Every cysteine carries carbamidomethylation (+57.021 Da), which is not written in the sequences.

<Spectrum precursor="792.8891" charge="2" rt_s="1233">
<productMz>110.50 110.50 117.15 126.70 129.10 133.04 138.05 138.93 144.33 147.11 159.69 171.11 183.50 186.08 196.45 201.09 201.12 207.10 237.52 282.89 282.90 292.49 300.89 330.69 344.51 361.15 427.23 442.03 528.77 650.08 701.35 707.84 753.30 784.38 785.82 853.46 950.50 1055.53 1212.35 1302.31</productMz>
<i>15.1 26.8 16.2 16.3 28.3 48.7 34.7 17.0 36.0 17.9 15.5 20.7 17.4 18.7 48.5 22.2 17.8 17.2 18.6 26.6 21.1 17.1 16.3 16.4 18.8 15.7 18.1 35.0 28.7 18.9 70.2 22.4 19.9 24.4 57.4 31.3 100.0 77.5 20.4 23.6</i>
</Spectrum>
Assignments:
y(1): 147.11
y(7): 701.35
y(10): 1055.53
y(13)(2+): 707.84
b(2): 171.11
y(1)-18: 129.10
precursor-17(2+): 784.38
Peptide: VAEETPEKPDTSGPK
Posterior probability: 90%
Modified residues: none | Elemental formula: C67H109N17O27 | Monoisotopic mass: 1583.7679 Da | Precursor error: -2.7 ppm | Matched intensity: 23% | Bond coverage: 4 of 14 | Protein match: SET binding factor 1 (SBF1, A0A671Y0X9) | Position in protein: 1686-1700 | Protein's organism: Sparus aurata | Residues the ladder does not order: V1-A2, E3-T5, P6-K8, P9-P14

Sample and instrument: organism=Sparus aurata. Conditions of this sample: material: skin mucus; treatment: hypoxia. Digestion: trypsin. Note that the instrument was Q Exactive.